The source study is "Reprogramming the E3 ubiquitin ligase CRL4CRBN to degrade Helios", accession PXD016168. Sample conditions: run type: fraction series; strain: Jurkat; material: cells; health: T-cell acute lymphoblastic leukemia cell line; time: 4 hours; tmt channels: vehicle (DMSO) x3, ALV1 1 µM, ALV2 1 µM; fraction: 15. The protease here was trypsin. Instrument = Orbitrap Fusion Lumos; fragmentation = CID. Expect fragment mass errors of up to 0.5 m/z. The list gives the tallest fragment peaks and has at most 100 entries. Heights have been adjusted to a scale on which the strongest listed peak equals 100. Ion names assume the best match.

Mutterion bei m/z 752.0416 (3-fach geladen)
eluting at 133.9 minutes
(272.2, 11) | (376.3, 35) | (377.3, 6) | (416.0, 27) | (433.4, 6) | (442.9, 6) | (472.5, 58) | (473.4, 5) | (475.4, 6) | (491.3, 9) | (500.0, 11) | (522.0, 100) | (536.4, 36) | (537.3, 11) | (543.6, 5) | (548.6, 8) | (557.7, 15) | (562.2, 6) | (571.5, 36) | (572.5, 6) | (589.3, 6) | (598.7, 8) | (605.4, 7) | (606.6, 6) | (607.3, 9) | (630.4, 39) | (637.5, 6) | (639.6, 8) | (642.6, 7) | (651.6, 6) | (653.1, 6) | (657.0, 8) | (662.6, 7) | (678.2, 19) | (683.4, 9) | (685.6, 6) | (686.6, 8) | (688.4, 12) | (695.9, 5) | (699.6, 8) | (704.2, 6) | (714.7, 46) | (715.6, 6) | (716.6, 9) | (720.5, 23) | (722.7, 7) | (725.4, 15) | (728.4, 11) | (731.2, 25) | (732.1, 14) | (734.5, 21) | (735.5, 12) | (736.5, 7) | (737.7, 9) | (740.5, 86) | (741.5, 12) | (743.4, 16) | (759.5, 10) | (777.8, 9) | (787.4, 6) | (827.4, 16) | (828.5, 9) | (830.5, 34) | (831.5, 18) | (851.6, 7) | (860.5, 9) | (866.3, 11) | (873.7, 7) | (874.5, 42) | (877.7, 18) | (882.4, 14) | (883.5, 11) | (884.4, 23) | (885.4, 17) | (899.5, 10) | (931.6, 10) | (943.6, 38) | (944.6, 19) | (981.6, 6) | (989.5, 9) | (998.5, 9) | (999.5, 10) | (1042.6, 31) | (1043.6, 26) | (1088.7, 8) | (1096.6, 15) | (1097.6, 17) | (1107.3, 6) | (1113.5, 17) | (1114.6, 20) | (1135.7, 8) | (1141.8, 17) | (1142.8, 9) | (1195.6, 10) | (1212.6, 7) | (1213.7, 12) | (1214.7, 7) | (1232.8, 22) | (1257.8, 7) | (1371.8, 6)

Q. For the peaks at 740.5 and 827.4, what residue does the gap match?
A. Observed difference: 86.9. Matching residue: serine (S). Residue mass: 87.0.

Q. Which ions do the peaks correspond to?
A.
y1 +K[TMT6plex] 376.3
y2 +C[Carbamidomethyl] 536.4
y3 +M[Oxidation] 683.4
y4 +G 740.5
y5 +S 827.4
y6 +G 884.4
y6^2 442.9
y7 +N 998.5
y7^2 500.0
y8 +D 1113.5
y9 +V 1212.6
b4 688.4
b5 +A 759.5
b6 +A 830.5
b7 +L 943.6
b7^2 472.5
b8 +V 1042.6
b8^2 522.0
b9 +V 1141.8
b9^2 571.5
b12^2 +DNG 714.7
y7-17 981.6
y8-17 1096.6
y9-17 1195.6
y1 iso1 377.3
y2 iso1 537.3
y4 iso1 741.5
y5 iso1 828.5
b6 iso1 831.5
b7 iso1 944.6
b8 iso1 1043.6
b9 iso1 1142.8

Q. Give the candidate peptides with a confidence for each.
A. {"[TMT6plex]-DDDIAALVVDNGSGM[Oxidation]C[Carbamidomethyl]K[TMT6plex]": "confident, 99%"}

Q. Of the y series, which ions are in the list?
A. y1, y2, y3, y4, y5, y6, y7, y8 and y9.

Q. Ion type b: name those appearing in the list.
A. b4, b5, b6, b7, b8, b9 and b12.

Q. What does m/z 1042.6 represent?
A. m/z 1042.6 is due to b8, that is, the first 8 residues (DDDIAALV), charge 1+.